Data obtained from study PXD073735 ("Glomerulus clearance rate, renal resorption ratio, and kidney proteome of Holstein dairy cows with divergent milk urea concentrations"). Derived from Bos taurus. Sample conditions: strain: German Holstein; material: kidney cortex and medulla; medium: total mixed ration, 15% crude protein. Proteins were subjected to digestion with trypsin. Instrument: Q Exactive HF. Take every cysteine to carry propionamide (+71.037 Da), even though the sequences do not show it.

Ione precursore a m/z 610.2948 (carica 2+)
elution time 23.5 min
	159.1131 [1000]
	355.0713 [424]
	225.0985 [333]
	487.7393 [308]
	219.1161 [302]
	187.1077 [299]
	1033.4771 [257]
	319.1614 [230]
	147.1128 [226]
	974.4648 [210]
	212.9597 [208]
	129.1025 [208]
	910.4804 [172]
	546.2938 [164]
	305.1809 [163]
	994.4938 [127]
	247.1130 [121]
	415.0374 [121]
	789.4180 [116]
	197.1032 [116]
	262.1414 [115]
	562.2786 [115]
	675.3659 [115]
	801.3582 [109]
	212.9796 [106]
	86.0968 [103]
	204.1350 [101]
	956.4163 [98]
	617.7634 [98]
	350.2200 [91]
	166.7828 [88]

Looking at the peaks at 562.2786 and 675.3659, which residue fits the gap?
Gap of 113.0873 observed, consistent with residue mass 113.0841 for leucine or isoleucine (L/I).

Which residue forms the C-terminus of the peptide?
K = lysine.

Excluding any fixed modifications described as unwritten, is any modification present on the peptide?
Negative.

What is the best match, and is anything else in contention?
1. SVDENLEQTGK (0.99)

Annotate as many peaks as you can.
86.0968 -> imm(L/I) | 129.1025 -> y1-H2O | 147.1128 -> y1 | 159.1131 -> a2 | 187.1077 -> b2 | 204.1350 -> y2 | 305.1809 -> y3 | 562.2786 -> y5 | 675.3659 -> y6 | 789.4180 -> y7 | 1033.4771 -> y9

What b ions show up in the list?
b2.

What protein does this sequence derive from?
Acyl-CoA-binding domain-containing protein 5 (ACBD5, P07106), residues 269 to 279.